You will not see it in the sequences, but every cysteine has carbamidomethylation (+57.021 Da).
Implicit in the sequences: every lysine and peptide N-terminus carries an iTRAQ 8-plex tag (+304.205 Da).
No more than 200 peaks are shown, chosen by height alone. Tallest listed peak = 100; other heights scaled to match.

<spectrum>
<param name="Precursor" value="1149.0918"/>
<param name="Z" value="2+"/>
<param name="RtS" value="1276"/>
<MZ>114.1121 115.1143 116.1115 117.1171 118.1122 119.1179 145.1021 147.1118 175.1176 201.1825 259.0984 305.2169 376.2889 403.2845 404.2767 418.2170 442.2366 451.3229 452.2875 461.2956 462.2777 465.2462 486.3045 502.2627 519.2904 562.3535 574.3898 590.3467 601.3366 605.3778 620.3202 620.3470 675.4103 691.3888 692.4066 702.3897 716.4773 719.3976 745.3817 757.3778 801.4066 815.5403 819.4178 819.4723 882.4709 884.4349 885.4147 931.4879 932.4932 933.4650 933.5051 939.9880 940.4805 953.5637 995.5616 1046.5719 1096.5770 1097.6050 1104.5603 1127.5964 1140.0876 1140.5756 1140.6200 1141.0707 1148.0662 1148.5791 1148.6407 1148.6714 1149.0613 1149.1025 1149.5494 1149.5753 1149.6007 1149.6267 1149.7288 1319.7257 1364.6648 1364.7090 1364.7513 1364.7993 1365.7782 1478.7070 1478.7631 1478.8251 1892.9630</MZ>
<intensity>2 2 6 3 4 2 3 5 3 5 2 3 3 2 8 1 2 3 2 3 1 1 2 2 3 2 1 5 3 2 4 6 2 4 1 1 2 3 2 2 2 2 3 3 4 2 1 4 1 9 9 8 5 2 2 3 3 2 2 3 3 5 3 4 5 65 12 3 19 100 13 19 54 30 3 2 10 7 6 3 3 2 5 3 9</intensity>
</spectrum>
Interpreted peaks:
mz,ion
175.1176,y1+
519.2904,y5+
620.3470,y6+
719.3976,y7+
882.4709,y8+
995.5616,y9+
1364.7090,y13+
1478.7631,y14+
404.2767,b1+
461.2956,b2+
590.3467,b3+
691.3888,b4+
933.5051,b6+
502.2627,y5-NH3+
702.3897,y7-NH3+
376.2889,a1+
562.3535,a3+
1140.0876,precursor-H2O++
1140.5756,precursor-NH3++
1149.1025,precursor++
114.1121,reporter
115.1143,reporter
116.1115,reporter
117.1171,reporter
118.1122,reporter
119.1179,reporter
1141.0707,precursor-NH3++ isotope
1149.6007,precursor++ isotope
Possible sequences:
* VGETQNPGNTLYVTGLSSR (0.99)
Mods: only the fixed ones | Calculated mass: 2296.1966 Da | Mass error: -12.0 ppm | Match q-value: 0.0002 | From protein: RRM domain-containing protein (Ahy_Scaffold1g107168, A0A444WUP1) | Measured neutral mass: 2296.169 Da | Order taken from the database: P7-T10, G15-S18

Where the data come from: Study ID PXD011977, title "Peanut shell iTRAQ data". Sample organism: Arachis hypogaea. iTRAQ-labelled peptides pooled, fractionated by high-pH (pH 9.8) reversed-phase HPLC on a Prominence system, fractions analysed on a TripleTOF 5600. Conditions of this sample: run type: fraction series; material: shell; extract: high-pH reversed-phase peptide fraction; itraq channels: mixed treatment conditions. Protein cleavage by trypsin. Measured on TripleTOF 5600.